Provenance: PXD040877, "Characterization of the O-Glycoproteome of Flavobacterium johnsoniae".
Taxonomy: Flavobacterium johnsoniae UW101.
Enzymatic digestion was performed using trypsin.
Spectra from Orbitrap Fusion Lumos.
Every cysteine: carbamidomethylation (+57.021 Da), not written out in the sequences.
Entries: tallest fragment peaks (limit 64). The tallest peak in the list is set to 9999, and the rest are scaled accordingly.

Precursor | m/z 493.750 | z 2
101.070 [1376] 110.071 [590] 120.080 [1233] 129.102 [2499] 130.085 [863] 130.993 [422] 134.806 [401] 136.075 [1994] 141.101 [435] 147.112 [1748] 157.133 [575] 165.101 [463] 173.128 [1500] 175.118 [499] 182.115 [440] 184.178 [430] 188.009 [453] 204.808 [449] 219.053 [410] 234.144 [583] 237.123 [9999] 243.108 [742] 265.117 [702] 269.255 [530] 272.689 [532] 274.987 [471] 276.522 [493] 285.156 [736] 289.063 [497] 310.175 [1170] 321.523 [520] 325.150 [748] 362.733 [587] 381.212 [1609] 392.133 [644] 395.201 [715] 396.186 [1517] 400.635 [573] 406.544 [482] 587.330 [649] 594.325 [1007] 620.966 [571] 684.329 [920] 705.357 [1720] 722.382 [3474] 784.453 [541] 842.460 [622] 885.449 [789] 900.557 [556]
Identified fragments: Q immonium (101.07); y1-H2O+ (129.10); y1-NH3+ (130.09); Y immonium (136.08); y1+ (147.11); a2+ (237.12); int(QN) (243.11); b2+ (265.12); int(NVA) (285.16); y2+ (310.18); y3+ (381.21); y5+ (594.33); y6-NH3+ (705.36); y6+ (722.38); y7+ (885.45)
Matches:
1. TYQNVAYK 99%
Mods: none | Molecular formula: C45H67N11O14 | Calculated monoisotopic mass: 985.4869 Da | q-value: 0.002 | Protein: Uncharacterized protein (Fjoh_2531, A5FGV4) | Protein positions: 271-278 | Organism: Flavobacterium johnsoniae | Neutral mass: 985.485 Da